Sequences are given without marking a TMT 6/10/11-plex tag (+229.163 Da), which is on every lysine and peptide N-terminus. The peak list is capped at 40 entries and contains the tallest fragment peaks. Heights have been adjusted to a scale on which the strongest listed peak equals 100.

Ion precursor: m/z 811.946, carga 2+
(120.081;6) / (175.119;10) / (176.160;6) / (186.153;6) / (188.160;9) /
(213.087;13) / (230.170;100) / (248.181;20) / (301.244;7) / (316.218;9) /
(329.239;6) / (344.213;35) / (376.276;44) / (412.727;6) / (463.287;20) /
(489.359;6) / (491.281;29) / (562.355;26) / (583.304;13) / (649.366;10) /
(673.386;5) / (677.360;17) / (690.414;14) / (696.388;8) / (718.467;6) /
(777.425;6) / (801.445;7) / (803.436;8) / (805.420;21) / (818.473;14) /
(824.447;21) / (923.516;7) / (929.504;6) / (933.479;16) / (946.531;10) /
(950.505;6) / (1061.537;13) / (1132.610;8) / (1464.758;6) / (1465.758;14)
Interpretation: NFWQQQWK
Match probability: 0.99
Also possible: n/a
Mods: only the fixed ones
Molecular formula: C72[13C]8H113N17[15N]2O17
Monoisotopic mass: 1621.8771 Da
Bond coverage: 7 of 7
Source protein: Conserved oligomeric Golgi complex subunit 7 (Cog7, Q9VAD6)
Position in protein: 233-240
Order taken from the database: none
Assignments:
(120.081;6) imm(F) / (175.119;10) ? / (176.160;6) ? / (186.153;6) ? / (188.160;9) ? /
(213.087;13) ? / (230.170;100) cleaved tag / (248.181;20) ? / (301.244;7) ? / (316.218;9) a1 /
(329.239;6) ? / (344.213;35) b1 / (376.276;44) y1 / (412.727;6) ? / (463.287;20) a2 /
(489.359;6) ? / (491.281;29) b2 / (562.355;26) y2 / (583.304;13) ? / (649.366;10) a3 /
(673.386;5) y3-NH3 / (677.360;17) b3 / (690.414;14) y3 / (696.388;8) ? / (718.467;6) ? /
(777.425;6) a4 / (801.445;7) y4-NH3 / (803.436;8) precursor-NH3++ / (805.420;21) b4 / (818.473;14) y4 /
(824.447;21) ? / (923.516;7) ? / (929.504;6) y5-NH3 / (933.479;16) b5 / (946.531;10) y5 /
(950.505;6) ? / (1061.537;13) b6 / (1132.610;8) y6 / (1464.758;6) ? / (1465.758;14) ?

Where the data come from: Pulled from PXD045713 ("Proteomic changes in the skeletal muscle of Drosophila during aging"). Sampled organism(s): Drosophila melanogaster. Thoraces (50 per sample) homogenised in 8 M urea, LysC/trypsin digestion, TMT 10-plex labelling, pooled, basic pH reverse-phase fractionation, acidic pH C18 nanoLC-MS/MS on Orbitrap Fusion, data-dependent HCD. The sample: run type: fraction series; strain: w1118; material: thorax (skeletal muscle), male; mixed conditions: age 1 week and 8 weeks; fraction: 14. The digestion used trypsin. Fragmentation: HCD; instrument: Orbitrap Fusion.